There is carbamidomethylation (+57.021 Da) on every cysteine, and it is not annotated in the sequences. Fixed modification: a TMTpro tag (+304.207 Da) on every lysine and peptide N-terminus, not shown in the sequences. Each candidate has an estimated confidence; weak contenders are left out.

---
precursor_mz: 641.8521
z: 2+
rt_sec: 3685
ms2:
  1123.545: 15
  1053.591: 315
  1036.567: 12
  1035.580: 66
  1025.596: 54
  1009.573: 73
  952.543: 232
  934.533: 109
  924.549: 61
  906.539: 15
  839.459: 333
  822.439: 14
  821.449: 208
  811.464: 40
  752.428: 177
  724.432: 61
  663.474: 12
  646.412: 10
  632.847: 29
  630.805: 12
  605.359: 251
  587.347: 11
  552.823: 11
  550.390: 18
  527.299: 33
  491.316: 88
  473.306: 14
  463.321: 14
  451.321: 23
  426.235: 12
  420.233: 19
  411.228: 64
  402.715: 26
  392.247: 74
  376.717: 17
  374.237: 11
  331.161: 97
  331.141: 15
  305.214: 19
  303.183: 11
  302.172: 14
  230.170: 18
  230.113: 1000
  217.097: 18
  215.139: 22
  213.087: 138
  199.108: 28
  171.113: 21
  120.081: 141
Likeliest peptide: SVNFSLTPN (confidence 0.99)
Molecular formula: C51[13C]7H92N12[15N]2O18; Calculated mass: 1281.6890 Da; Precursor error: +0.5 ppm; Bonds covered: 7 of 8; From protein: Microtubule-associated protein 1B (Map1b, P14873); Taxon: Mus musculus; Termini: one end was not made by the enzyme
Peaks accounted for: 120.081 immonium F, 171.113 int(TP-CO), 199.108 int(TP), 213.087 y(2)-NH3, 215.139 int(LT), 230.113 y(2), 302.172 int(SLT), 305.214 intact tag, 331.161 y(3), 392.247 b(1), 426.235 y(4)-H2O, 463.321 a(2), 473.306 b(2)-H2O, 491.316 b(2), 587.347 b(3)-H2O, 605.359 b(3), 632.847 prec-H2O++, 724.432 a(4), 752.428 b(4), 811.464 a(5), 821.449 b(5)-H2O, 822.439 b(5)-NH3, 839.459 b(5), 924.549 a(6), 934.533 b(6)-H2O, 952.543 b(6), 1025.596 a(7), 1035.580 b(7)-H2O, 1036.567 b(7)-NH3, 1053.591 b(7)

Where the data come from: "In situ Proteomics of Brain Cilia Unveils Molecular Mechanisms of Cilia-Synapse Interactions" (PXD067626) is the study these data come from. Species sampled: Mus musculus. The sample: extract: streptavidin-enriched biotinylated proteins; fraction: fraction 7. Proteins were digested with trypsin. Peptides were fragmented with HCD.